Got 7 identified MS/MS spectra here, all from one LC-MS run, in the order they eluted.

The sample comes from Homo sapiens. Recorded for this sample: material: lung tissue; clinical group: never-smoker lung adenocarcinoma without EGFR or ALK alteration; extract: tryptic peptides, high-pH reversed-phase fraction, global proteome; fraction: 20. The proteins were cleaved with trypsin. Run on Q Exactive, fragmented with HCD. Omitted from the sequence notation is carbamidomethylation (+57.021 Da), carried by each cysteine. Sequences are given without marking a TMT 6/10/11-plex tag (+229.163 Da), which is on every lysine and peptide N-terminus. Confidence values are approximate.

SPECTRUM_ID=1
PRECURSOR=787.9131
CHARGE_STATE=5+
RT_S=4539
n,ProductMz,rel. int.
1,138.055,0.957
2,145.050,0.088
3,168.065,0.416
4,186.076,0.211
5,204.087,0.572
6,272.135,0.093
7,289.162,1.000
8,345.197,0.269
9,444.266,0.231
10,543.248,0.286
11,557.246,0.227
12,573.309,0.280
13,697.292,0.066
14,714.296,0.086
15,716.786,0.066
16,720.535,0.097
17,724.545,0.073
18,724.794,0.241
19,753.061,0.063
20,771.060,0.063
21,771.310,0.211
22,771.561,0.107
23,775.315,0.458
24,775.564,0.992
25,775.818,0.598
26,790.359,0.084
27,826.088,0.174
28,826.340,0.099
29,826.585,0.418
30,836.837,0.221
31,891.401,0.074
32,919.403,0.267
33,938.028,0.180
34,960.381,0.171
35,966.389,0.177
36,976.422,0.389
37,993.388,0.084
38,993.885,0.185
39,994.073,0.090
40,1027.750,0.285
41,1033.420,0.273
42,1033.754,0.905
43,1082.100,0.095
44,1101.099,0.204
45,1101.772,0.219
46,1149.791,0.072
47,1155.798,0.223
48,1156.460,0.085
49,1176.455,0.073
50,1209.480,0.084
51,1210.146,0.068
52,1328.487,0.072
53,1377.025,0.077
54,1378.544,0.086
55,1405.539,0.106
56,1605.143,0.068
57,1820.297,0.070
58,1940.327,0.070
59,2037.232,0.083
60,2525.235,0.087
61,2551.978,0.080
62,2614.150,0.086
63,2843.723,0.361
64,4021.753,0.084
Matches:
  DVECGEGHFCHDN(HexNAc2Hex3Fuc1)QTCCRDNR picked at isotope +2 0.90
Modified residues: an N-glycan of composition HexNAc2Hex3Fuc1 on N13
Backbone bonds with an ion: 9 of 20
Taxon: Homo sapiens
Neutral mass: 3934.529 Da (M+2 peak)
What each peak is:
mz,ion
289.162,y2
960.381,y14^2
345.197,b1
444.266,b2
573.309,b3
790.359,b5
919.403,b6
976.422,b7
557.246,b8^2
836.837,b12^2
272.135,y2-NH3
138.055,oxonium HexNAc fragment
168.065,oxonium HexNAc-2H2O
186.076,oxonium HexNAc-H2O
204.087,oxonium HexNAc
724.545,Y0^4
775.315,Y1^4
826.088,Y2^4
1033.420,Y1^3
1082.100,Y1+Fuc^3
1149.791,Y2+Fuc^3
724.794,Y0^4 13C
775.564,Y1^4 13C
775.818,Y1^4 13C2
826.340,Y2^4 13C
826.585,Y2^4 13C2
1033.754,Y1^3 13C

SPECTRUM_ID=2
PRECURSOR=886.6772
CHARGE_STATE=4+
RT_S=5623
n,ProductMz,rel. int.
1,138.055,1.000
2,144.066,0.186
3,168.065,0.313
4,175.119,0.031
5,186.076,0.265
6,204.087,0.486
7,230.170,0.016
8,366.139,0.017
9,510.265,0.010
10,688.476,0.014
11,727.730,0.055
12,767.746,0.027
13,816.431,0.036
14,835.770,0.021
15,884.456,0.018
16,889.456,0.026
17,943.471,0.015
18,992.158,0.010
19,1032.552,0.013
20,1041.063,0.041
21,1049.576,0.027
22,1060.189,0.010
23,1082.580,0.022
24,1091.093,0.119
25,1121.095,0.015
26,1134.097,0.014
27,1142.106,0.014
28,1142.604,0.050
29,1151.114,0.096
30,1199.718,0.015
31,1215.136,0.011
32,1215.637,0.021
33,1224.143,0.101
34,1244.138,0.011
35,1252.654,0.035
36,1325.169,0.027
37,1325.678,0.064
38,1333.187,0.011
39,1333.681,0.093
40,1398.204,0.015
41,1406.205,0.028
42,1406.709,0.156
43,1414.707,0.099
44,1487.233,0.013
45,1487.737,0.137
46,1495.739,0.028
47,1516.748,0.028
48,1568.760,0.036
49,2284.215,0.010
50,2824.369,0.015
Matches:
  TKPREEQFN(HexNAc4Hex3Fuc1)STFR picked at isotope +1 0.90
Modified residues: an N-glycan of composition HexNAc4Hex3Fuc1 on N9
Backbone bonds with an ion: 5 of 12
Taxon: Homo sapiens
Neutral mass: 3542.680 Da (M+1 peak)
What each peak is:
mz,ion
175.119,y1
510.265,y4
884.456,y12^2
688.476,b2
1199.718,b6
138.055,oxonium HexNAc fragment
144.066,oxonium HexNAc fragment
168.065,oxonium HexNAc-2H2O
186.076,oxonium HexNAc-H2O
204.087,oxonium HexNAc
366.139,oxonium HexHexNAc
767.746,Y1^3
816.431,Y1+Fuc^3
889.456,Y3^3
943.471,Y4^3
1049.576,Y0^2
1151.114,Y1^2
1224.143,Y1+Fuc^2
1252.654,Y2^2
1325.678,Y2+Fuc^2
1333.681,Y3^2
1414.707,Y4^2
1495.739,Y5^2
230.170,whole tag

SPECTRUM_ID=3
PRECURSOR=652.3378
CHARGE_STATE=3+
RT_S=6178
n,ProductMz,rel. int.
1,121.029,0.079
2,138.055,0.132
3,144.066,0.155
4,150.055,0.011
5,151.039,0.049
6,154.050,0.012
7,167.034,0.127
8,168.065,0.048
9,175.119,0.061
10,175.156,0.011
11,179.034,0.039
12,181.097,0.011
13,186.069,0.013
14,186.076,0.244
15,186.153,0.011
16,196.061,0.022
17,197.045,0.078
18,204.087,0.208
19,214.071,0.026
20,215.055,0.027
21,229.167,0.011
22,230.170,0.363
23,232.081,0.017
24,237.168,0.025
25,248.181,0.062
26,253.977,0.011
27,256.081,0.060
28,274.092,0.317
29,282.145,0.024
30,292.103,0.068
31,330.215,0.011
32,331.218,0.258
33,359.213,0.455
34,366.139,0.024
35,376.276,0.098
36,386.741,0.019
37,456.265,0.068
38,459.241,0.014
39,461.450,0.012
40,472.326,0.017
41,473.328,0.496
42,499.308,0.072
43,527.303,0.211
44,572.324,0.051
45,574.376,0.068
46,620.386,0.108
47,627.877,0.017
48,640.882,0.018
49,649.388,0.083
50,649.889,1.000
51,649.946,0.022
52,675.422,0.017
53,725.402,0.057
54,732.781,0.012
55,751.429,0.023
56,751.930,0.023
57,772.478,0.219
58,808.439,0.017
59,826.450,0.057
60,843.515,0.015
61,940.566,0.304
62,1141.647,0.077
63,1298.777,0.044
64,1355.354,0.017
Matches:
  EPAPTTPK with O-linked sugar of composition HexNAc1Hex1NeuAc1 (+656.228 Da) (unlocalised) 0.90
Neutral mass: 1953.992 Da
What each peak is:
mz,ion
376.276,y1
473.328,y2
237.168,y2^2
574.376,y3
675.422,y4
772.478,y5
386.741,y5^2
843.515,y6
940.566,y7
359.213,b1
456.265,b2
527.303,b3
725.402,b5
826.450,b6
808.439,b6-H2O
331.218,a1
499.308,a3
138.055,oxonium HexNAc fragment
144.066,oxonium HexNAc fragment
168.065,oxonium HexNAc-2H2O
186.076,oxonium HexNAc-H2O
204.087,oxonium HexNAc
274.092,oxonium NeuAc-H2O
292.103,oxonium NeuAc
366.139,oxonium HexHexNAc
649.889,Y0^2
751.429,Y1^2
1298.777,Y0
230.170,whole tag
751.930,Y1^2 13C

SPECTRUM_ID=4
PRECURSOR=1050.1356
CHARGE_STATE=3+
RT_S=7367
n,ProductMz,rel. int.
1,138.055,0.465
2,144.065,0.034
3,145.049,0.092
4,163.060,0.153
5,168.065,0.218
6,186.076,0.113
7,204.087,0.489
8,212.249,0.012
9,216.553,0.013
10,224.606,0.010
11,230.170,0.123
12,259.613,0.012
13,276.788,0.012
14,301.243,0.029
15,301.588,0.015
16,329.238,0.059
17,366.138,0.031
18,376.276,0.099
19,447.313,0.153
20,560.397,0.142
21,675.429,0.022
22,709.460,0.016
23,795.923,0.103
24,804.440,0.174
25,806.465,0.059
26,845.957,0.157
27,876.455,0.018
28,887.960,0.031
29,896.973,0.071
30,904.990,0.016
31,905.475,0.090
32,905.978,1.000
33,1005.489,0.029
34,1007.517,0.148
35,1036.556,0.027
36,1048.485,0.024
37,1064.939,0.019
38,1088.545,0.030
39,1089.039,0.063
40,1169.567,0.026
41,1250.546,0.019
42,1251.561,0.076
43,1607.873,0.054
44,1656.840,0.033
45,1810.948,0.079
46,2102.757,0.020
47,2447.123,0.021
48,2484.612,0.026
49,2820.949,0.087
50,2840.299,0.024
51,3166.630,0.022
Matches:
  VN(HexNAc2Hex7)ETEMDIAK 0.90
Modified residues: an N-glycan of composition HexNAc2Hex7 on N2
Precursor mass error: -2.5 ppm
Backbone bonds with an ion: 7 of 9
Taxon: Homo sapiens
Neutral mass: 3147.385 Da
What each peak is:
mz,ion
376.276,y1
447.313,y2
560.397,y3
675.429,y4
806.465,y5
1036.556,y7
329.238,b1
1048.485,b7
301.243,a1
138.055,oxonium HexNAc fragment
144.065,oxonium HexNAc fragment
168.065,oxonium HexNAc-2H2O
186.076,oxonium HexNAc-H2O
204.087,oxonium HexNAc
366.138,oxonium HexHexNAc
804.440,Y0^2
905.978,Y1^2
1007.517,Y2^2
1088.545,Y3^2
1169.567,Y4^2
1607.873,Y0
1810.948,Y1
230.170,whole tag
1089.039,Y3^2 13C

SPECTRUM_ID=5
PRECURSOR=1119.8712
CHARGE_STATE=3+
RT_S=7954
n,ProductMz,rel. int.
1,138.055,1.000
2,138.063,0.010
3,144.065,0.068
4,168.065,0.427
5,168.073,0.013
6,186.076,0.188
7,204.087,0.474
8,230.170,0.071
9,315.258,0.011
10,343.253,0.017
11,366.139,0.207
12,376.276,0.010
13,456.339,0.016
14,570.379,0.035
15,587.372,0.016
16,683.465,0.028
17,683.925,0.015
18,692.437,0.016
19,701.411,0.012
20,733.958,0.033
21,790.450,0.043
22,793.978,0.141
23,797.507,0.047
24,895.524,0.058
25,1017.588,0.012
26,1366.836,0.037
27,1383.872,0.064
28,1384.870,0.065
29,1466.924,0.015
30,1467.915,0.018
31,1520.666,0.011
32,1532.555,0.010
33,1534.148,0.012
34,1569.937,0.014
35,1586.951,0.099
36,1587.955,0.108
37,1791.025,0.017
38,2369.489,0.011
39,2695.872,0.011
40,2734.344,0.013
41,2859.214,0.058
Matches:
  LLNINPNK carrying about 1972 Da of N-glycan of unsettled composition, taking the precursor as the M+2 isotope peak 0.90
Neutral mass: 3356.592 Da
What each peak is:
mz,ion
376.276,y1
587.372,y3
701.411,y4
343.253,b1
456.339,b2
570.379,b3
683.465,b4
797.507,b5
315.258,a1
138.055,oxonium HexNAc fragment
144.065,oxonium HexNAc fragment
168.065,oxonium HexNAc-2H2O
186.076,oxonium HexNAc-H2O
204.087,oxonium HexNAc
366.139,oxonium HexHexNAc
692.437,Y0^2
793.978,Y1^2
895.524,Y2^2
1383.872,Y0
1586.951,Y1
230.170,whole tag
1384.870,Y0 13C
1587.955,Y1 13C

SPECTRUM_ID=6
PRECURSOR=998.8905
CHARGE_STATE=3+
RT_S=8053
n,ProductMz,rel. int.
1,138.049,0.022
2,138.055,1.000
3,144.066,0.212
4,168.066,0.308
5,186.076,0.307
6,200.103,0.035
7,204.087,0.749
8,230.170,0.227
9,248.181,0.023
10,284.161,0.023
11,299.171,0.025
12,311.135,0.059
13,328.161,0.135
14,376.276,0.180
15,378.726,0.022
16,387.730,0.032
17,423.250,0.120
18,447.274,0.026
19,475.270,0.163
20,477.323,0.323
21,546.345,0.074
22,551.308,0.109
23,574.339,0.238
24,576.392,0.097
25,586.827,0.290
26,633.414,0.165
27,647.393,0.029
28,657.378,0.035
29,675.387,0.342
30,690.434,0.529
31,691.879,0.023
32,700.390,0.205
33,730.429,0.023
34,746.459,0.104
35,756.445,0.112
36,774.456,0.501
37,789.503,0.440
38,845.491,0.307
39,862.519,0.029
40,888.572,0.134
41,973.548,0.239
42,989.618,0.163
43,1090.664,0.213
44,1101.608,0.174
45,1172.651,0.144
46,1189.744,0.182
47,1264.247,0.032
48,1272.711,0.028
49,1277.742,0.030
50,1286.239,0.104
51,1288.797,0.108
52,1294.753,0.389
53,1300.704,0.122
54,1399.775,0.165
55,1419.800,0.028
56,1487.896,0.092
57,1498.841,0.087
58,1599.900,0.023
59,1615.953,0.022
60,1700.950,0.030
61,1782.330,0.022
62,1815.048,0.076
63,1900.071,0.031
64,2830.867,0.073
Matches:
  SGTVTVAQQAQVVTTVVGGVTK with O-linked sugar of composition HexNAc2 (+406.159 Da); the site is not settled 0.90
Neutral mass: 2993.650 Da
What each peak is:
mz,ion
376.276,y1
477.323,y2
576.392,y3
633.414,y4
690.434,y5
789.503,y6
888.572,y7
989.618,y8
1090.664,y9
1189.744,y10
1288.797,y11
1487.896,y13
1615.953,y14
1815.048,y16
475.270,b3
574.339,b4
675.387,b5
774.456,b6
845.491,b7
973.548,b8
1101.608,b9
1172.651,b10
1300.704,b11
1399.775,b12
1498.841,b13
1599.900,b14
1700.950,b15
657.378,b5-H2O
756.445,b6-H2O
447.274,a3
546.345,a4
647.393,a5
746.459,a6
1272.711,a11
138.055,oxonium HexNAc fragment
144.066,oxonium HexNAc fragment
168.066,oxonium HexNAc-2H2O
186.076,oxonium HexNAc-H2O
204.087,oxonium HexNAc
1294.753,Y0^2
200.103,int AQ
299.171,int VAQ
328.161,int AQQ
230.170,whole tag

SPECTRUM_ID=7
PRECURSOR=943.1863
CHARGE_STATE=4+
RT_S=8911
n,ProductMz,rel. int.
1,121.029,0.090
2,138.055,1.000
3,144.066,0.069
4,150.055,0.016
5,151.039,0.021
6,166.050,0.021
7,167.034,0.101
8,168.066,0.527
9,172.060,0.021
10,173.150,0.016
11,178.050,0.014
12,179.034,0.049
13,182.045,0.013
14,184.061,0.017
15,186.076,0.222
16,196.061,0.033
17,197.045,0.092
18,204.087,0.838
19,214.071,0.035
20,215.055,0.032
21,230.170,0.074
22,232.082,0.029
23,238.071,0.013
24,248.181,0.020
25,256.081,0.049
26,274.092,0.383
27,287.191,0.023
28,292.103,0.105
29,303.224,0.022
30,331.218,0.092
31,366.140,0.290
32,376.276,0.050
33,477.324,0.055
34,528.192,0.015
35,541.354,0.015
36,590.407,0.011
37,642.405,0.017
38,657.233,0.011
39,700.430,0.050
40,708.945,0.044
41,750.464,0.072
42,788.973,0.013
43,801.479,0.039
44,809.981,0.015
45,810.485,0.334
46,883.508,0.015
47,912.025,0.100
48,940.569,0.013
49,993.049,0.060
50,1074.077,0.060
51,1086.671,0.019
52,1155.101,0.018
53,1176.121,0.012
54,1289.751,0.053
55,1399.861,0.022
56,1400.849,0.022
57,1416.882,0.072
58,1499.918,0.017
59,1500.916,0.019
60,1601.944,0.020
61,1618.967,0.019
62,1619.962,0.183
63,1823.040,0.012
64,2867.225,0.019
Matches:
  TPLTAN(HexNAc4Hex5Fuc1NeuAc2)ITK picked at isotope +2 0.90
Modified residues: an N-glycan of composition HexNAc4Hex5Fuc1NeuAc2 on N6
Backbone bonds with an ion: 6 of 8
Neutral mass: 3768.716 Da (M+2 peak)
What each peak is:
mz,ion
376.276,y1
477.324,y2
590.407,y3
1086.671,y8
331.218,b1
541.354,b3
642.405,b4
940.569,b7
287.191,y3-NH3^2
303.224,a1
138.055,oxonium HexNAc fragment
144.066,oxonium HexNAc fragment
168.066,oxonium HexNAc-2H2O
186.076,oxonium HexNAc-H2O
204.087,oxonium HexNAc
274.092,oxonium NeuAc-H2O
292.103,oxonium NeuAc
366.140,oxonium HexHexNAc
528.192,oxonium Hex2HexNAc
657.233,oxonium HexHexNAcNeuAc
708.945,Y0^2
810.485,Y1^2
883.508,Y1+Fuc^2
912.025,Y2^2
993.049,Y3^2
1074.077,Y4^2
1155.101,Y5^2
1416.882,Y0
1619.962,Y1
1823.040,Y2
230.170,whole tag